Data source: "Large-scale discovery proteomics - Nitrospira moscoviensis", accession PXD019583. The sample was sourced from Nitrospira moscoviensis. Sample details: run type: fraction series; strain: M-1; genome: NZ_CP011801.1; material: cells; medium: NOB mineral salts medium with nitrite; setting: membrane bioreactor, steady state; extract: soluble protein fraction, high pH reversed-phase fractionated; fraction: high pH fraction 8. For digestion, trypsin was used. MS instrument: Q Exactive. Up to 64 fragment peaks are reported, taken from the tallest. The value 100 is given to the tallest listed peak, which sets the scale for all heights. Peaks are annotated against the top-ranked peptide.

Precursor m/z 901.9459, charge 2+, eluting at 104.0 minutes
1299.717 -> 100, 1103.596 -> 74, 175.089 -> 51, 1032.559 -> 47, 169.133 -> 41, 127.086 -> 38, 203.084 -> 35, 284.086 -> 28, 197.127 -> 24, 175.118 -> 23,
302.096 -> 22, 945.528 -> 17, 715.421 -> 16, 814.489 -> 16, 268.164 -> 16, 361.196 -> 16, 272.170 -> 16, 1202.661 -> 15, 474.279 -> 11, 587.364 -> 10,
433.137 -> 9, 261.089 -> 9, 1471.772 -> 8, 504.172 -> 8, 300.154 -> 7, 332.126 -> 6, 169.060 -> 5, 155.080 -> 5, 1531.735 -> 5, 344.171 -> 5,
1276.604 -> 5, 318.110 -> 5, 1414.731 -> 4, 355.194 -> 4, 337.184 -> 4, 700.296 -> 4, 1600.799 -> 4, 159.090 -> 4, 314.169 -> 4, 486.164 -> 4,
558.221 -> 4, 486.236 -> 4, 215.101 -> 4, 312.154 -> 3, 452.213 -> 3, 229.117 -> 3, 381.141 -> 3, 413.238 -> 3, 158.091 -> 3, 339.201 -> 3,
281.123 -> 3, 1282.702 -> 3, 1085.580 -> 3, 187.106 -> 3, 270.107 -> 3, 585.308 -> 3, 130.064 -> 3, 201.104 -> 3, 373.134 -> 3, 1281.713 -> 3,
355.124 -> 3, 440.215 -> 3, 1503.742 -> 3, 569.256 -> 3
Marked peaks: y1 (175.118), y2 (361.196), y3 (474.279), y4 (587.364), y5 (715.421), y6 (814.489), y7 (945.528), y8 (1032.559), y9 (1103.596), y10 (1202.661), y11 (1299.717), y12 (1414.731), y13 (1471.772), y14 (1600.799), b2 (203.084), b3 (332.126), b5 (504.172), b7 (700.296), y1-NH3 (158.091), y2-NH3 (344.171), y9-H2O (1085.580), y11-H2O (1281.713), y11-NH3 (1282.702), b5-H2O (486.164), a2 (175.089), internal-PV-CO (169.133), internal-PV (197.127), internal-ME (261.089), internal-PVA (268.164), internal-GDP (270.107), internal-EGD-H2O (284.086), internal-EGD (302.096), internal-DPV (312.154), internal-MEG (318.110), internal-PVAS (355.194), internal-MEGD (433.137), internal-PVASM (486.236), imm. W (159.090)
Best match: AMEGDPVASMVQLLWR [99%]
Modified residues: none | Calculated monoisotopic mass: 1801.8855 Da | Protein match: Putative Universal stress protein (NITMOv2_2991, A0A0K2GEL7) | Species: Nitrospira moscoviensis | Order taken from the database: A1-M2